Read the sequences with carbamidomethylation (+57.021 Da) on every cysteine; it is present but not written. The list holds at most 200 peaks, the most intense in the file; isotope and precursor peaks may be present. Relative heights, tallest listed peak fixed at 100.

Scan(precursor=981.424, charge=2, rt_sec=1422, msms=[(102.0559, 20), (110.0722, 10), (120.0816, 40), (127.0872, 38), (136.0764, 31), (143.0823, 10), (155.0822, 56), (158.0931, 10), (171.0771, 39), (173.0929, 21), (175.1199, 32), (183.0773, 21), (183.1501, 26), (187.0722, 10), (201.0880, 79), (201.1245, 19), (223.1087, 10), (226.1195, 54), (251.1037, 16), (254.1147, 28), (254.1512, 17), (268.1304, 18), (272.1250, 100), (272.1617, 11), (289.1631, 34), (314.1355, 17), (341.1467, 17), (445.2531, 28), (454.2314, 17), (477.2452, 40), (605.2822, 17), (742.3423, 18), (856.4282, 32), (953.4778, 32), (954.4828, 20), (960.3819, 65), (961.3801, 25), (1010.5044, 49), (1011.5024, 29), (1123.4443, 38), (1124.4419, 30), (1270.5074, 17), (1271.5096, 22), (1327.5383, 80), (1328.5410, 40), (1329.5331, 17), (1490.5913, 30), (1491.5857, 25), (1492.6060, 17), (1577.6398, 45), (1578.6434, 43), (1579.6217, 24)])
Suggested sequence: unidentified
Precursor neutral mass: 1960.833 Da

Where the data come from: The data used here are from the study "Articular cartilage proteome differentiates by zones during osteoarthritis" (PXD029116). Organism: Homo sapiens. Sample details: material: articular cartilage; extract: deep zone. The protease here was trypsin. MS used: Q Exactive.